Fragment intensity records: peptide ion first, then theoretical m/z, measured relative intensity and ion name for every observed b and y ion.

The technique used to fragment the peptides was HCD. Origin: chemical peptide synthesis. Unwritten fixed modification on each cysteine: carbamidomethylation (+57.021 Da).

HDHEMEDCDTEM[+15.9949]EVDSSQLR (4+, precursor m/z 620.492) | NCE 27
mz[175.1190] = 7 y_1+
mz[253.0931] = 2 b_2+
mz[390.1425] = 4 b_6++
mz[390.1520] = 4 b_3+
mz[503.2936] = 12 y_4+
mz[516.1675] = 5 b_12+++
mz[527.6713] = 3 b_8++
mz[540.7531] = 3 y_9++
mz[559.1817] = 10 b_13+++
mz[585.1848] = 20 b_9++
mz[590.3256] = 21 y_5+
mz[635.7086] = 19 b_10++
mz[700.2299] = 40 b_11++
mz[705.3526] = 100 y_6+
mz[773.7476] = 35 b_12++
mz[779.2777] = 4 b_6+
mz[804.4210] = 21 y_7+
mz[838.2689] = 42 b_13++
mz[894.3047] = 3 b_7+
mz[933.4636] = 16 y_8+

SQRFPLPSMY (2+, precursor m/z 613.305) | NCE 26
mz[182.0812] = 16 y_1+
mz[216.0979] = 2 b_2+
mz[308.6637] = 1 b_5++
mz[313.1216] = 20 y_2+
mz[365.2057] = 3 b_6++
mz[372.1990] = 4 b_3+
mz[400.1537] = 2 y_3+
mz[413.7321] = 10 b_7++
mz[457.2481] = 18 b_8++
mz[497.2065] = 62 y_4+
mz[519.2674] = 8 b_4+
mz[522.7684] = 26 b_9++
mz[610.2905] = 1 y_5+
mz[616.3202] = 2 b_5+
mz[707.3433] = 4 y_6+
mz[729.4042] = 100 b_6+
mz[826.4570] = 1 b_7+
mz[854.4117] = 2 y_7+
mz[913.4890] = 31 b_8+
mz[1010.5128] = 6 y_8+
mz[1044.5295] = 17 b_9+

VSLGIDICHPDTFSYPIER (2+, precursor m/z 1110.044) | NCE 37
mz[175.1190] = 28 y_1+
mz[187.1077] = 10 b_2+
mz[300.1918] = 3 b_3+
mz[304.1616] = 3 y_2+
mz[357.2133] = 13 b_4+
mz[417.2456] = 2 y_3+
mz[470.2973] = 4 b_5+
mz[514.2984] = 34 y_4+
mz[585.3243] = 10 b_6+
mz[677.3617] = 16 y_5+
mz[764.3937] = 10 y_6+
mz[817.8852] = 2 y_13++
mz[875.3987] = 3 y_14++
mz[911.4622] = 9 y_7+
mz[960.4515] = 2 y_16++
mz[995.4979] = 5 b_9+
mz[1012.5098] = 48 y_8+
mz[1127.5367] = 11 y_9+
mz[1207.5776] = 6 b_11+
mz[1224.5895] = 100 y_10+
mz[1361.6484] = 17 y_11+
mz[1521.6791] = 13 y_12+
mz[1634.7632] = 5 y_13+
mz[1749.7900] = 6 y_14+

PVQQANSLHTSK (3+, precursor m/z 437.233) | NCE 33
mz[147.1128] = 36 y_1+
mz[197.1284] = 65 b_2+
mz[234.1448] = 37 y_2+
mz[236.6293] = 22 y_4++
mz[293.1714] = 5 y_5++
mz[325.1870] = 46 b_3+
mz[335.1925] = 78 y_3+
mz[336.6874] = 14 y_6++
mz[393.7089] = 10 y_7++
mz[429.2274] = 11 y_8++
mz[453.2456] = 54 b_4+
mz[472.2514] = 100 y_4+
mz[493.2567] = 12 y_9++
mz[524.2827] = 26 b_5+
mz[557.2860] = 13 y_10++
mz[585.3355] = 25 y_5+
mz[606.8202] = 12 y_11++
mz[638.3256] = 10 b_6+
mz[672.3675] = 54 y_6+
mz[725.3577] = 12 b_7+
mz[786.4105] = 41 y_7+
mz[857.4476] = 47 y_8+
mz[985.5061] = 19 y_9+

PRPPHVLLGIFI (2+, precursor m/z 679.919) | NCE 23
mz[132.1019] = 7 y_1+
mz[254.1611] = 35 b_2+
mz[279.1703] = 45 y_2+
mz[455.7847] = 17 b_8++
mz[484.2954] = 67 b_9++
mz[540.8375] = 100 b_10++
mz[585.3256] = 5 b_5+
mz[614.3717] = 60 b_11++
mz[684.3940] = 13 b_6+
mz[797.4781] = 12 b_7+
mz[910.5621] = 12 b_8+
mz[967.5836] = 8 b_9+
mz[1080.6676] = 25 b_10+
mz[1105.6769] = 27 y_10+

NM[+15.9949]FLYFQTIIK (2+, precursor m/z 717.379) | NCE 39
mz[147.1128] = 21 y_1+
mz[260.1969] = 23 y_2+
mz[262.0856] = 100 b_2+
mz[373.2809] = 10 y_3+
mz[409.1540] = 27 b_3+
mz[474.3286] = 20 y_4+
mz[522.2381] = 28 b_4+
mz[602.3872] = 9 y_5+
mz[685.3014] = 1 b_5+
mz[749.4556] = 19 y_6+
mz[912.5189] = 18 y_7+
mz[1025.6030] = 9 y_8+
mz[1172.6714] = 5 y_9+

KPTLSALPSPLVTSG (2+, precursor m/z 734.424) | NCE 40
mz[163.0713] = 28 y_2+
mz[226.1550] = 15 b_2+
mz[264.1190] = 11 y_3+
mz[327.2027] = 4 b_3+
mz[356.2236] = 3 b_7++
mz[363.1874] = 2 y_4+
mz[404.7500] = 4 b_8++
mz[440.2867] = 7 b_4+
mz[448.2660] = 4 b_9++
mz[496.7924] = 6 b_10++
mz[527.3188] = 6 b_5+
mz[553.3344] = 2 b_11++
mz[573.3243] = 3 y_6+
mz[598.3559] = 32 b_6+
mz[711.4399] = 100 b_7+
mz[808.4927] = 7 b_8+
mz[895.5247] = 46 b_9+
mz[992.5775] = 3 b_10+
mz[1105.6616] = 20 b_11+
mz[1204.7300] = 2 b_12+

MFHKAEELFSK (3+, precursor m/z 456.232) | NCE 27
mz[147.1128] = 11 y_1+
mz[191.1103] = 1 y_3++
mz[234.1448] = 17 y_2+
mz[247.6523] = 1 y_4++
mz[272.6387] = 1 b_4++
mz[279.1162] = 7 b_2+
mz[308.1572] = 1 b_5++
mz[372.6785] = 2 b_6++
mz[376.6949] = 1 y_6++
mz[381.2133] = 14 y_3+
mz[412.2134] = 1 y_7++
mz[416.1751] = 5 b_3+
mz[437.1998] = 4 b_7++
mz[476.2609] = 12 y_8++
mz[493.7419] = 5 b_8++
mz[494.2973] = 8 y_4+
mz[544.2701] = 2 b_4+
mz[544.7904] = 100 y_9++
mz[567.2761] = 3 b_9++
mz[610.7921] = 2 b_10++
mz[615.3072] = 1 b_5+
mz[618.3246] = 59 y_10++
mz[623.3399] = 8 y_5+
mz[744.3497] = 1 b_6+
mz[752.3825] = 4 y_6+
mz[823.4196] = 15 y_7+
mz[873.3923] = 2 b_7+
mz[951.5146] = 13 y_8+
mz[986.4764] = 2 b_8+
mz[1088.5735] = 1 y_9+

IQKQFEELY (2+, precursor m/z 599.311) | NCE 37
mz[182.0812] = 100 y_1+
mz[242.1499] = 34 b_2+
mz[295.1652] = 26 y_2+
mz[370.2449] = 10 b_3+
mz[498.3035] = 24 b_4+
mz[774.4145] = 8 b_6+
mz[903.4570] = 18 b_7+
mz[956.4724] = 8 y_7+

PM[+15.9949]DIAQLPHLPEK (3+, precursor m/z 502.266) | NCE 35
mz[147.1128] = 53 y_1+
mz[187.1077] = 5 y_3++
mz[245.0954] = 35 b_2+
mz[276.1554] = 11 y_2+
mz[312.1792] = 15 y_5++
mz[360.1224] = 43 b_3+
mz[360.7056] = 64 y_6++
mz[373.2082] = 100 y_3+
mz[417.2476] = 3 y_7++
mz[473.2065] = 56 b_4+
mz[481.2769] = 21 y_8++
mz[486.2922] = 43 y_4+
mz[510.2526] = 38 b_9++
mz[516.7955] = 11 y_9++
mz[544.2436] = 55 b_5+
mz[566.7946] = 19 b_10++
mz[573.3375] = 6 y_10++
mz[615.3210] = 3 b_11++
mz[623.3511] = 20 y_5+
mz[630.8510] = 10 y_11++
mz[672.3021] = 43 b_6+
mz[679.8423] = 8 b_12++
mz[704.3687] = 7 y_12++
mz[720.4039] = 95 y_6+
mz[785.3862] = 15 b_7+
mz[833.4880] = 14 y_7+
mz[961.5466] = 5 y_8+
mz[1032.5836] = 14 y_9+
mz[1132.5819] = 3 b_10+

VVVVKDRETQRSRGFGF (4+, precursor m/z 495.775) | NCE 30
mz[166.0863] = 2 y_1+
mz[199.1441] = 7 b_2+
mz[223.1077] = 1 y_2+
mz[298.2125] = 1 b_3+
mz[413.7196] = 1 y_7++
mz[447.5655] = 2 y_11+++
mz[477.7488] = 1 y_8++
mz[485.9078] = 1 y_12+++
mz[528.2727] = 2 y_9++
mz[528.6061] = 3 y_13+++
mz[561.6289] = 13 y_14+++
mz[583.2987] = 1 y_5+
mz[592.7940] = 1 y_10++
mz[594.6517] = 100 y_15+++
mz[627.6745] = 36 y_16+++
mz[670.3307] = 1 y_6+
mz[670.8445] = 1 y_11++
mz[792.4055] = 1 y_13++
mz[841.9397] = 1 y_14++